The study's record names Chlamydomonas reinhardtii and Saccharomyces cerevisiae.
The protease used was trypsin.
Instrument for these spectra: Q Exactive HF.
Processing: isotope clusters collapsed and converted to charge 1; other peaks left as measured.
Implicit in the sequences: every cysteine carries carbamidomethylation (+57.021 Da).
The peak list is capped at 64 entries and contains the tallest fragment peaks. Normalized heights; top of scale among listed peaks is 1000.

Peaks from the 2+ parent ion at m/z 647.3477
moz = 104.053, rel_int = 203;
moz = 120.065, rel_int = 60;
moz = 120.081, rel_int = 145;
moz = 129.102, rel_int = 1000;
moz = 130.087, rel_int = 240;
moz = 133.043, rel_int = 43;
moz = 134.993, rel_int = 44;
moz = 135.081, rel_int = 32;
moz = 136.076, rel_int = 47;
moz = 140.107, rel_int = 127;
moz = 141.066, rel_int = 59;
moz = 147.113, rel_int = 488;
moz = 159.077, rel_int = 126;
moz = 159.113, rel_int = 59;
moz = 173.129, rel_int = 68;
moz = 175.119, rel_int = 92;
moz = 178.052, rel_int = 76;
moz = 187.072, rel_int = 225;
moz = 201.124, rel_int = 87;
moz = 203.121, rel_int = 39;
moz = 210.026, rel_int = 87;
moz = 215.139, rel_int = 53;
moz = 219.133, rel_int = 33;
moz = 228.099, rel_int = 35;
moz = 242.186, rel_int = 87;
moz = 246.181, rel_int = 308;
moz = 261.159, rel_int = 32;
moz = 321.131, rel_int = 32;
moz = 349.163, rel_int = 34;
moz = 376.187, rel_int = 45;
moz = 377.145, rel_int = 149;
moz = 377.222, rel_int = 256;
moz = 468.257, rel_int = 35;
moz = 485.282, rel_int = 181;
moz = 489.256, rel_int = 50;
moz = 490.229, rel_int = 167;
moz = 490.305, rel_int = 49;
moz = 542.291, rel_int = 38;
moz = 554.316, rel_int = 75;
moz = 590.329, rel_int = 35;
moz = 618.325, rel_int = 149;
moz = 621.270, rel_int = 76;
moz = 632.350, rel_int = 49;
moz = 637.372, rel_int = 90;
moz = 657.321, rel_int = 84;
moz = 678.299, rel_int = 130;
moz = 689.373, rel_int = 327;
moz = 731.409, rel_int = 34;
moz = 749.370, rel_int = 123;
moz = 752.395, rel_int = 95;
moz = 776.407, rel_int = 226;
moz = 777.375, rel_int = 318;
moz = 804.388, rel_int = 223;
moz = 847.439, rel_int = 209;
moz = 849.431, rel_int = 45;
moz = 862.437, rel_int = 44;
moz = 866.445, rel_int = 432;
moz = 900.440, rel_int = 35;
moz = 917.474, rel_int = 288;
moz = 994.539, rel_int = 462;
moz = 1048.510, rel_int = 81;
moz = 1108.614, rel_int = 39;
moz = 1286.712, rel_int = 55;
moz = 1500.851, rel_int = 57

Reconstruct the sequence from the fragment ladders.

Precursor (2+) at m/z 647.3477: neutral mass 1292.681 Da.

From the C-terminus, the y series, with water plus one proton (19.018) as its origin:
y1 147.113: +128.095 = K
y2 246.181: +99.068 = V
y3 377.222: +131.041 = M
y4 490.305: +113.083 = L/I
y5 637.372: +147.067 = F
y6 752.395: +115.023 = D
y7 866.445: +114.050 = N
y8 994.539: +128.094 = K
From: last y ion; to: whole peptide (MH+); difference: 299.15 = a gap that may be L/I + W (this step gives no order)

We read the b series from the N-terminus, starting from a proton (1.007):
b? 187.072: +186.065 = a gap that may be W, or A + D, or E + G (this step gives no order)
b? 542.291: +355.219 = a gap that this step does not resolve
b? 657.321: +115.030 = D
b? 804.388: +147.067 = F
b? 917.474: +113.086 = L/I
b? 1048.510: +131.036 = M
From the last b ion up to MH+ less water: 227.17 = a gap that may be K + V (this step gives no order)

Joining the ladders at b 187.072 and y 994.539: 113.08 = L/I

That gives [186.065 Da]LKNDFLMVK; these steps do not settle the rest. Each L may be isoleucine.

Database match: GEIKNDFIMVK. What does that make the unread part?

- GE: calculated 186.064, observed 186.065
Calculated mass 1292.680 Da; observed 1292.681 Da.

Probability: 99%
Annotated peaks:
129.102 y(1)-18
147.113 y(1)
994.539 y(8)
866.445 y(7)
246.181 y(2)
917.474 b(8)
377.222 y(3)
130.087 y(1)-17
187.072 b(2)
804.388 b(7)
104.053 M immonium
490.229 int NDFI
377.145 int NDF
120.081 F immonium
159.077 a(2)
752.395 y(6)
637.372 y(5)
242.186 int IK
657.321 b(6)
1048.510 b(9)
554.316 y(9)(2+)
489.256 y(8)-17(2+)
490.305 y(4)
376.187 int DFI
542.291 b(5)
900.440 b(8)-17
261.159 int FI